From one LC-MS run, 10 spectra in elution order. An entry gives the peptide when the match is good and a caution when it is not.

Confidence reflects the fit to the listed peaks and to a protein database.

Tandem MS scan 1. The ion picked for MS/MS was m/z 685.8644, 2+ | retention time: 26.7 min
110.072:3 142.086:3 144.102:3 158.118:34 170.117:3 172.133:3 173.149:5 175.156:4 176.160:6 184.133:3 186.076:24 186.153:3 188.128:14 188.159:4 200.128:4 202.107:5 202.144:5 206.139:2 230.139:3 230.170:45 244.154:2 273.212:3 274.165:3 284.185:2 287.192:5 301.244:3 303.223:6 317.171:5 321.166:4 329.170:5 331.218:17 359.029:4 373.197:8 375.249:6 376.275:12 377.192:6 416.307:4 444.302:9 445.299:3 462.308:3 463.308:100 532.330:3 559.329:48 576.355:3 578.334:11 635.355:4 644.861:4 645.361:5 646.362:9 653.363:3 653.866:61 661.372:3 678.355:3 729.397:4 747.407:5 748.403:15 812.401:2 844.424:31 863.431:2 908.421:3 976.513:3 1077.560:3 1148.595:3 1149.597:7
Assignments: {"376.275": "y1", "463.308": "y2", "578.334": "y3", "812.401": "y5", "331.218": "b1", "444.302": "b2", "559.329": "b3", "646.362": "b4", "908.421": "b6", "445.299": "y2-H2O", "661.372": "y4-CH4SO", "748.403": "y5-CH4SO", "863.431": "y6-CH4SO", "976.513": "y7-CH4SO", "729.397": "b5-CH4SO", "844.424": "b6-CH4SO", "303.223": "a1", "416.307": "a2", "653.866": "prec-CH4SO^2", "230.170": "intact tag"}
Interpretation: (tmt)-TLDSM(ox)N(deam)SK(tmt)
Confidence in the match: confident

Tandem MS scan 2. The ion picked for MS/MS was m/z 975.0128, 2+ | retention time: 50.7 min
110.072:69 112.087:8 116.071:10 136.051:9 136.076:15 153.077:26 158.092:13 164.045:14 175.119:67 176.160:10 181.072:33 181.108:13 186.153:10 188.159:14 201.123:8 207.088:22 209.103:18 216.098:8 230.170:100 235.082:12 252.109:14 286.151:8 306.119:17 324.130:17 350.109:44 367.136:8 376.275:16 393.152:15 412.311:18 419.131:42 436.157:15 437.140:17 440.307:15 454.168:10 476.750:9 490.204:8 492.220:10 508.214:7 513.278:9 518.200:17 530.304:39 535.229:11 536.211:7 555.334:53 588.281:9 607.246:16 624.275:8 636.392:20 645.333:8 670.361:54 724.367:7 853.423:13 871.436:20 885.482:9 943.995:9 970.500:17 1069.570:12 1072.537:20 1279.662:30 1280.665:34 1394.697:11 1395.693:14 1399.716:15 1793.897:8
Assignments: {"175.119": "y1", "1279.662": "y12", "1394.697": "y13", "440.307": "b2", "555.334": "b3", "670.361": "b4", "871.436": "b7", "970.500": "b8", "1069.570": "b9", "158.092": "y1-NH3", "286.151": "y2-H2O", "853.423": "b7-H2O", "412.311": "a2", "112.087": "R-NH3 immonium", "136.076": "Y immonium", "230.170": "intact tag", "1280.665": "y12 iso1", "1395.693": "y13 iso1"}
Interpretation: (tmt)-PLDDGGSVVTNYVVER
Confidence in the match: probable

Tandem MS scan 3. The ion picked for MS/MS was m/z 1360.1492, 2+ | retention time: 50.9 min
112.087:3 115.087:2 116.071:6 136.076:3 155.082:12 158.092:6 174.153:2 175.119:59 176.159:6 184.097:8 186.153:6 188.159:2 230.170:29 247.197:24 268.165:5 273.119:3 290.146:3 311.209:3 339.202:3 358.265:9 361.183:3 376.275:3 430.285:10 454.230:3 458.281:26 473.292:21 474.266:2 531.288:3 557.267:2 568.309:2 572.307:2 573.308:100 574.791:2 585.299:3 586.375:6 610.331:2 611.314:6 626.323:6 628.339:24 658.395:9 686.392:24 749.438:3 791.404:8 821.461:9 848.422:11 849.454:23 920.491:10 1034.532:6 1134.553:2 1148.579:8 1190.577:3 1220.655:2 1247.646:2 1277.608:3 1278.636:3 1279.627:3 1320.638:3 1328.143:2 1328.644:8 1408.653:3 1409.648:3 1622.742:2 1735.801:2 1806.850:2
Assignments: {"175.119": "y1", "290.146": "y2", "361.183": "y3", "474.266": "y4", "531.288": "y5", "628.339": "y6", "791.404": "y7", "458.281": "b1", "573.308": "b2", "686.392": "b3", "849.454": "b4", "920.491": "b5", "1034.532": "b6", "1148.579": "b7", "1247.646": "b8", "158.092": "y1-NH3", "273.119": "y2-NH3", "610.331": "y6-H2O", "611.314": "y6-NH3", "1408.653": "y14-CH4SO", "1735.801": "y17-CH4SO", "1806.850": "y18-CH4SO", "430.285": "a1", "658.395": "a3", "821.461": "a4", "1328.143": "prec-CH4SO^2", "155.082": "int(PG)", "268.165": "int(PGI)", "339.202": "int(PGIA)", "454.230": "int(PGIAD)", "112.087": "R-NH3 immonium", "136.076": "Y immonium", "230.170": "intact tag", "1409.648": "y14-CH4SO iso1"}
Interpretation: (tmt)-K(succ)DLYANNVM(ox)SGGTTMYPGIADR
Confidence in the match: likely
Competing matches: (tmt)-K(succ)DLYANNVMSGGTTM(ox)YPGIADR (unlikely)

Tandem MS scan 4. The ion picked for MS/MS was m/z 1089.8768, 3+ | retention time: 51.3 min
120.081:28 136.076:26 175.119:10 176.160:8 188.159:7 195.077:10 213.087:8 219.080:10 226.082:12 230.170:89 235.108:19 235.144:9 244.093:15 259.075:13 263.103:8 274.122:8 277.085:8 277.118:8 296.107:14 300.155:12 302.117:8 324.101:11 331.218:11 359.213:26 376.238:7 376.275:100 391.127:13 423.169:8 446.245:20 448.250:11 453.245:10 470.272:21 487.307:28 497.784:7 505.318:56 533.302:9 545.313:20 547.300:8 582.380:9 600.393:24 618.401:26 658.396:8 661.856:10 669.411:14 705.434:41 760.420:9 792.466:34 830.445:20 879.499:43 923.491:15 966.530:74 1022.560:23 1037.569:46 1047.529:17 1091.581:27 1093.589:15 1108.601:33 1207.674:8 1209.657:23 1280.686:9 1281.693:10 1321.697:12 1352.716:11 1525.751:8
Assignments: {"376.275": "y1", "505.318": "y2", "618.401": "y3", "705.434": "y4", "792.466": "y5", "879.499": "y6", "966.530": "y7", "1037.569": "y8", "1108.601": "y9", "1209.657": "y10", "1280.686": "y11", "487.307": "b2", "600.393": "b3", "760.420": "b4", "923.491": "b5", "1022.560": "b6", "1093.589": "b7", "547.300": "b7^2", "1321.697": "b9", "1091.581": "y9-NH3", "582.380": "b3-H2O", "453.245": "b5-H2O^2", "219.080": "int(M(ox)A)", "226.082": "int(EN-H2O)", "235.108": "int(DF-CO)", "244.093": "int(EN)", "259.075": "int(EM(ox)-H2O)", "263.103": "int(DF)", "274.122": "int(LC(cam))", "277.085": "int(EM(ox))", "277.118": "int(FE)", "296.107": "int(C(cam)Y-CO)", "300.155": "int(ALD)", "324.101": "int(C(cam)Y)", "391.127": "int(NEM(ox))", "423.169": "int(C(cam)YV)", "120.081": "F immonium", "136.076": "Y immonium", "230.170": "intact tag", "1281.693": "y11 iso1"}
Interpretation: EK(tmt)LC(cam)YVALDFENEM(ox)ATAASSSSLEK(tmt)
Confidence in the match: confident

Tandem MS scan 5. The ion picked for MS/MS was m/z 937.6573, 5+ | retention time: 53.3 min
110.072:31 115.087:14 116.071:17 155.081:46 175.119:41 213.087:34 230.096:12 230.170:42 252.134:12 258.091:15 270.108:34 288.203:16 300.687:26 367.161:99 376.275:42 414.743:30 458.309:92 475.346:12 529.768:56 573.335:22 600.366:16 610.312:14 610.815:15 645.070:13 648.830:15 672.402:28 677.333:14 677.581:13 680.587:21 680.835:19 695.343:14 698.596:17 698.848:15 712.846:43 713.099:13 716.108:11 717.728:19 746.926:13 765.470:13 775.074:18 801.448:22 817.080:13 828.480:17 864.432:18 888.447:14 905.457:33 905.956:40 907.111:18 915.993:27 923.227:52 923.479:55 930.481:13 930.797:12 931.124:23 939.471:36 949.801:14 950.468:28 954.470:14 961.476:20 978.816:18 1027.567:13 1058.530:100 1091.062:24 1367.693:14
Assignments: {"175.119": "y1", "288.203": "y2", "458.309": "y4", "573.335": "y5", "672.402": "y6", "801.448": "y7", "961.476": "y8", "1058.530": "y9", "529.768": "y9^2", "712.846": "y13^2", "600.366": "b3", "300.687": "b3^2", "828.480": "b5", "414.743": "b5^2", "610.312": "b8^2", "1091.062": "b14^2", "907.111": "b18^3", "930.797": "b19^3", "954.470": "b20^3", "252.134": "int(PGP)", "270.108": "int(GPD)", "367.161": "int(PGPD)", "110.072": "H immonium", "230.170": "intact tag", "610.815": "b8^2 iso1", "931.124": "b19^3 iso1"}
Interpretation: (tmt)-RVDIDEFDENK(tmt)FVDE(me)HEEAAAAAGEPGPDPC(cam)EVDGLLR
Confidence in the match: unlikely
Competing matches: (tmt)-RVDIDEFDENK(tmt)FVDEHE(me)EAAAAAGEPGPDPC(cam)EVDGLLR (unlikely); (tmt)-RVDIDEFDENK(tmt)FVDEHEE(me)AAAAAGEPGPDPC(cam)EVDGLLR (unlikely); (tmt)-RVDIDEFDENK(tmt)FVDEHEEAAAAAGE(me)PGPDPC(cam)EVDGLLR (unlikely)

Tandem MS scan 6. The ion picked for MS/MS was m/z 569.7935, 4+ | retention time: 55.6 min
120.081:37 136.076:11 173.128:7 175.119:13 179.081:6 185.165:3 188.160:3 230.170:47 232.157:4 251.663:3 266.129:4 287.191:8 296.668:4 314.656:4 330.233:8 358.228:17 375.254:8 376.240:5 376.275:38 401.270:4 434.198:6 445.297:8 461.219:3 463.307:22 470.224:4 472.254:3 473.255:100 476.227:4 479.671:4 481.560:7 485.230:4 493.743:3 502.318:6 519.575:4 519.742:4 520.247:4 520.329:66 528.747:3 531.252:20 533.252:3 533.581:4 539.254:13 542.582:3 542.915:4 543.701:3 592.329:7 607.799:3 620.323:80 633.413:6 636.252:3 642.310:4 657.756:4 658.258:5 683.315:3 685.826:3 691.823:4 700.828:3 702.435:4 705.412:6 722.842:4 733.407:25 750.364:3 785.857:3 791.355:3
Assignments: {"376.275": "y1", "463.307": "y2", "232.157": "y2^2", "520.329": "y3", "633.413": "y4", "607.799": "y10^2", "722.842": "y12^2", "287.191": "b1", "358.228": "b2", "473.255": "b3", "620.323": "b4", "733.407": "b5", "445.297": "y2-H2O", "502.318": "y3-H2O", "251.663": "y3-H2O^2", "702.435": "y5-H2O", "330.233": "a2", "592.329": "a4", "705.412": "a5", "120.081": "F immonium", "230.170": "intact tag"}
Interpretation: (tmt)-GADFLVTEVENGGSLGSK(tmt) + a potassium ion in place of a proton (+37.956 Da) (site open)
Confidence in the match: probable

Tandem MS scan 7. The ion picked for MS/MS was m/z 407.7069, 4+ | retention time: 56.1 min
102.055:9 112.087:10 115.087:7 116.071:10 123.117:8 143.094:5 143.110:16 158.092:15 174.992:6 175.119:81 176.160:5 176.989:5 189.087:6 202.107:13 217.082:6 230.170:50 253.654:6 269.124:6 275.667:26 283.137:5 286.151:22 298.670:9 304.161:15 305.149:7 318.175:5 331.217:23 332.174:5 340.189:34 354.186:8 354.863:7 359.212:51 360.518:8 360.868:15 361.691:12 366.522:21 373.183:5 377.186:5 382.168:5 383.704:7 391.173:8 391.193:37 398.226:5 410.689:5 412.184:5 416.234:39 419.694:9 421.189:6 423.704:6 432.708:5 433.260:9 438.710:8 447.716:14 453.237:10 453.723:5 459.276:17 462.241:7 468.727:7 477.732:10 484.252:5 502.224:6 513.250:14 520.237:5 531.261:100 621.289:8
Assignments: {"175.119": "y1", "304.161": "y2", "391.193": "y3", "359.212": "b1", "416.234": "b2", "531.261": "b3", "158.092": "y1-NH3", "286.151": "y2-H2O", "373.183": "y3-H2O", "398.226": "b2-H2O", "513.250": "b3-H2O", "331.217": "a1", "189.087": "int(SE-CO)", "217.082": "int(SE)", "102.055": "E immonium", "112.087": "R-NH3 immonium", "230.170": "intact tag"}
Interpretation: (tmt)-EGDVLTLLESER with a calcium ion in place of two protons (+37.947 Da) (unlocalised)
Confidence in the match: probable

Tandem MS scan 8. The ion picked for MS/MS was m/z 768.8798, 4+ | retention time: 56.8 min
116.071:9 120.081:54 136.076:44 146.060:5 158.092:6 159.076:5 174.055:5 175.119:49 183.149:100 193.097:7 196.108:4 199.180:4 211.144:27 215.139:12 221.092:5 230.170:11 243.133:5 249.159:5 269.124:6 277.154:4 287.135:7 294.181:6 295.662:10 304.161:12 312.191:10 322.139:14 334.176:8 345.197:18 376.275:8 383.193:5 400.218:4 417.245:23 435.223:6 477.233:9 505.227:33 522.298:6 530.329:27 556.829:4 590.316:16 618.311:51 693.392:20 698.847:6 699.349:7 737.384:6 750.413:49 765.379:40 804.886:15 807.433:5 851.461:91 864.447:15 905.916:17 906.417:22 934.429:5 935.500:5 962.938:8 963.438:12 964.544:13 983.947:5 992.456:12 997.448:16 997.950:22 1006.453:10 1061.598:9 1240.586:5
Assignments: {"175.119": "y1", "304.161": "y2", "417.245": "y3", "530.329": "y4", "693.392": "y5", "750.413": "y6", "851.461": "y7", "964.544": "y8", "1061.598": "y9", "345.197": "b1", "505.227": "b2", "618.311": "b3", "765.379": "b4", "864.447": "b5", "1240.586": "b8", "698.847": "b9^2", "804.886": "b11^2", "905.916": "b13^2", "934.429": "b14^2", "962.938": "b15^2", "1006.453": "b16^2", "158.092": "y1-NH3", "287.135": "y2-NH3", "400.218": "y3-NH3", "522.298": "y9-H2O^2", "997.448": "b16-H2O^2", "477.233": "a2", "590.316": "a3", "737.384": "a4", "159.076": "int(TG)", "183.149": "int(PI-CO)", "193.097": "int(GY-CO)", "211.144": "int(PI)", "215.139": "int(IT)", "221.092": "int(GY)", "243.133": "int(IE)", "249.159": "int(YL-CO)", "277.154": "int(YL)", "294.181": "int(PIT-H2O)", "312.191": "int(PIT)", "322.139": "int(TGY)", "334.176": "int(GYL)", "435.223": "int(ITGY)", "120.081": "F immonium", "136.076": "Y immonium", "230.170": "intact tag", "699.349": "b9^2 iso1", "906.417": "b13^2 iso1", "963.438": "b15^2 iso1", "997.950": "b16-H2O^2 iso1"}
Interpretation: (tmt)-DC(cam)IFVAW(kyn)DRPDSDGGSPITGYLIER
Confidence in the match: probable

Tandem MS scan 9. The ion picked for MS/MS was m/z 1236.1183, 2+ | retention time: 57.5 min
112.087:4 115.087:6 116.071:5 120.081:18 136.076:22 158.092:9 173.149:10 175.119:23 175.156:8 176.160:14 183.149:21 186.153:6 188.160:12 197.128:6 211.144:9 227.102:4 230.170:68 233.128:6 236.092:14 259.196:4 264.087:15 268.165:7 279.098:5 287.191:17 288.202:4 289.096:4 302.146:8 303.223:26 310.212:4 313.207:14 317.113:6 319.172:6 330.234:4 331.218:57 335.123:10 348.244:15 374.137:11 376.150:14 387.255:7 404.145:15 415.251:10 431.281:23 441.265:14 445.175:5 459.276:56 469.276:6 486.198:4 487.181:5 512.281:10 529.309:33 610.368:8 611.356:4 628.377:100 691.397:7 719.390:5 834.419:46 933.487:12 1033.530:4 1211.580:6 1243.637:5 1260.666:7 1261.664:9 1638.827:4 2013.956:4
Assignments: {"175.119": "y1", "319.172": "y3", "529.309": "y5", "628.377": "y6", "1033.530": "y9", "1260.666": "y11", "331.218": "b1", "459.276": "b2", "719.390": "b4", "834.419": "b5", "933.487": "b6", "1211.580": "b8", "158.092": "y1-NH3", "302.146": "y3-NH3", "512.281": "y5-NH3", "610.368": "y6-H2O", "611.356": "y6-NH3", "1243.637": "y11-NH3", "441.265": "b2-H2O", "303.223": "a1", "431.281": "a2", "691.397": "a4", "183.149": "int(PI-CO)", "197.128": "int(VP)", "211.144": "int(PI)", "268.165": "int(PIG)", "279.098": "int(YD)", "310.212": "int(VPI)", "376.150": "int(PYD)", "112.087": "R-NH3 immonium", "120.081": "F immonium", "136.076": "Y immonium", "230.170": "intact tag", "1261.664": "y11 iso1"}
Interpretation: (tmt)-TQPYDVYDQVE(me)FDVPIGSR
Confidence in the match: likely
Competing matches: (tmt)-TQPYDVYDQVEFD(me)VPIGSR (unlikely)

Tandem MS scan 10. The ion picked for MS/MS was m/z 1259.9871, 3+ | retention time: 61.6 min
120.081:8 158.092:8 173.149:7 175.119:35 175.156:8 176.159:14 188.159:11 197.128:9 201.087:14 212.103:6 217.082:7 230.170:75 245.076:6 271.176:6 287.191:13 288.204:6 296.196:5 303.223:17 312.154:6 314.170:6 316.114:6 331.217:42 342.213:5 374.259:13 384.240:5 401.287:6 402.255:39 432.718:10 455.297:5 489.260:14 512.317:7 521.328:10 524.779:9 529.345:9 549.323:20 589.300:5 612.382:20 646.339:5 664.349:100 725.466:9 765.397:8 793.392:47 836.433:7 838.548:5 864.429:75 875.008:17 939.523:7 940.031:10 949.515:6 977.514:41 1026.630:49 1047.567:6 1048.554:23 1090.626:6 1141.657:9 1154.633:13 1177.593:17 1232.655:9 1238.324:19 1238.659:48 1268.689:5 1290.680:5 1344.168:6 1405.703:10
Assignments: {"175.119": "y1", "288.204": "y2", "401.287": "y3", "529.345": "y4", "1090.626": "y9", "331.217": "b1", "402.255": "b2", "549.323": "b3", "664.349": "b4", "793.392": "b5", "864.429": "b6", "977.514": "b7", "1048.554": "b8", "1177.593": "b9", "1290.680": "b10", "1405.703": "b11", "1344.168": "b20^2", "158.092": "y1-NH3", "271.176": "y2-NH3", "512.317": "y4-NH3", "612.382": "y5-CH4SO", "725.466": "y6-CH4SO", "838.548": "y7-CH4SO", "1026.630": "y9-CH4SO", "1141.657": "y10-CH4SO", "384.240": "b2-H2O", "646.339": "b4-H2O", "303.223": "a1", "374.259": "a2", "521.328": "a3", "765.397": "a5", "836.433": "a6", "949.515": "a7", "1238.324": "prec-CH4SO^3", "201.087": "int(EA)", "217.082": "int(DT)", "245.076": "int(DE)", "314.170": "int(EAI)", "316.114": "int(DEA)", "120.081": "F immonium", "230.170": "intact tag", "1238.659": "prec-CH4SO^3 iso1"}
Interpretation: (tmt)-TAFDEAIAELDTLSEESYK(tmt)DSTLIM(ox)QLLR isolated at M+1
Confidence in the match: confident

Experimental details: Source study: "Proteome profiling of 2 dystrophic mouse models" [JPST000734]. Species: Mus musculus. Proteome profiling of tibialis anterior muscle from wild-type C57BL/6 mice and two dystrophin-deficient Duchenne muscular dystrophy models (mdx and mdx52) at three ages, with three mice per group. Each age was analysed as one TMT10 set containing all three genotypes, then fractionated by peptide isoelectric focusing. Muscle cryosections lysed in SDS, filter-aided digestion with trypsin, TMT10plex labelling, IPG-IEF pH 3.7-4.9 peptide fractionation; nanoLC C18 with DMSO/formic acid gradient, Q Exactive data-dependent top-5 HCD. The protease here was trypsin. How were the spectra acquired? On Q Exactive, using HCD.